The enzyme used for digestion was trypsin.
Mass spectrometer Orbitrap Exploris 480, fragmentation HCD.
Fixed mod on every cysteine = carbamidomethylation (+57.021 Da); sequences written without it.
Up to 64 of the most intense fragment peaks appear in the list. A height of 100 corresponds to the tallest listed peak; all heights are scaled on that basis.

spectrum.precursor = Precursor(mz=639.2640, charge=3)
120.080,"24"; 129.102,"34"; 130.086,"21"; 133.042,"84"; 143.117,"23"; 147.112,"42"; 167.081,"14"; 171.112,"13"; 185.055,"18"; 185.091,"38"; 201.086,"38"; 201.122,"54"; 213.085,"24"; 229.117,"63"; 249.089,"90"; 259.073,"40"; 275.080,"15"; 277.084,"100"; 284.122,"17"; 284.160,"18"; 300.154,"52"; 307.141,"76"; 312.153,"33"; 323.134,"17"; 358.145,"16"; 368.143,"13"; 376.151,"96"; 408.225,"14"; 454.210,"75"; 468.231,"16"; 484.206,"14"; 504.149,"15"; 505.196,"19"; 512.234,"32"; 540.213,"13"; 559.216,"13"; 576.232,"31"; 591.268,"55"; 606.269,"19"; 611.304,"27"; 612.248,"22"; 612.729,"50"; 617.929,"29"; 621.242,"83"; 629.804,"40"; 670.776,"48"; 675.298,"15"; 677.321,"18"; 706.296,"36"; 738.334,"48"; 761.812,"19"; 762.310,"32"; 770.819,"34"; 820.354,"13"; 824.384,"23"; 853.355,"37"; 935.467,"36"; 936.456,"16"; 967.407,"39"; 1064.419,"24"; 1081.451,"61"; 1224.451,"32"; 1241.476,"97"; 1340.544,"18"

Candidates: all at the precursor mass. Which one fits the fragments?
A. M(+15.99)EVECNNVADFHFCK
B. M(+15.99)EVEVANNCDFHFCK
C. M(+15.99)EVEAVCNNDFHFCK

C

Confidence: 0.99
Assigned peaks: 120.080 -> F immonium; 129.102 -> y(1)-H2O; 130.086 -> y(1)-NH3; 133.042 -> C(cam) immonium; 143.117 -> internal AV-CO; 147.112 -> y(1); 171.112 -> internal AV; 201.086 -> internal EA; 201.122 -> internal EV-CO; 213.085 -> b(2)-CH4SO; 229.117 -> internal EV; 249.089 -> a(2); 259.073 -> b(2)-H2O; 275.080 -> internal CN; 277.084 -> b(2); 300.154 -> internal VEA; 307.141 -> y(2); 312.153 -> b(3)-CH4SO; 358.145 -> b(3)-H2O; 376.151 -> b(3); 454.210 -> y(3); 484.206 -> y(7)++; 504.149 -> internal CNND; 505.196 -> b(4); 512.234 -> b(5)-CH4SO; 576.232 -> b(5); 591.268 -> y(4); 611.304 -> b(6)-CH4SO; 612.729 -> y(9)-NH3++; 617.929 -> precursor-CH4SO+++; 621.242 -> y(9)++; 670.776 -> y(10)++; 675.298 -> b(6); 706.296 -> y(11)++; 738.334 -> y(5); 761.812 -> y(12)-H2O++; 762.310 -> y(12)-NH3++; 770.819 -> y(12)++; 820.354 -> y(13)++; 853.355 -> y(6); 967.407 -> y(7); 1064.419 -> y(8)-NH3; 1081.451 -> y(8); 1224.451 -> y(9)-NH3; 1241.476 -> y(9); 1340.544 -> y(10)